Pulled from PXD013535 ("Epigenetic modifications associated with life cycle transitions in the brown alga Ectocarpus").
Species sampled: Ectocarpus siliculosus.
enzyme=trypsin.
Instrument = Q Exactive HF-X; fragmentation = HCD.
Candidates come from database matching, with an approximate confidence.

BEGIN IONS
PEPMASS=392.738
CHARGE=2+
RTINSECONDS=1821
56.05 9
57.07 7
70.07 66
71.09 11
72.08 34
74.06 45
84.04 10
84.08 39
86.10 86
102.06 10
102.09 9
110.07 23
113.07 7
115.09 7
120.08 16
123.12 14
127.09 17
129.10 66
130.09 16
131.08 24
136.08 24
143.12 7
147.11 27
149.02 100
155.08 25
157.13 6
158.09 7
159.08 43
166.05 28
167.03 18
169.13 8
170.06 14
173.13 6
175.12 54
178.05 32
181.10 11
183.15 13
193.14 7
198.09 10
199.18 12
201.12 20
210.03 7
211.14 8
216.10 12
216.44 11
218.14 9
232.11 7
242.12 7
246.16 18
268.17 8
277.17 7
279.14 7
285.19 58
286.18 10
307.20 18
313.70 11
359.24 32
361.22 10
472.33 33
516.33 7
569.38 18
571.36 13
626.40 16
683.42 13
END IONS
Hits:
1. TGGPLIAR [99%]
Mods: none
Chemical formula: C34H61N11O10
Theoretical neutral mass: 783.4603 Da
Explained intensity: 46%
Cleavages seen: 7 of 7
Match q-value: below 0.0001
Protein: HECT domain-containing protein (Esi_0112_0034, D8LCZ5)
Species: Ectocarpus siliculosus
Stretches of unproven order: none
Identified fragments: imm(P) at 70.07; a1+ at 74.06; imm(L/I) at 86.10; int. GP-CO at 127.09; a2+ at 131.08; int. GP at 155.08; y1-NH3+ at 158.09; b2+ at 159.08; y1+ at 175.12; int. PL-CO at 183.15; int. PL at 211.14; b3+ at 216.10; y2+ at 246.16; int. GPL at 268.17; y5++ at 285.19; y6++ at 313.70; y3+ at 359.24; y4+ at 472.33; y5+ at 569.38; y6+ at 626.40; y7+ at 683.42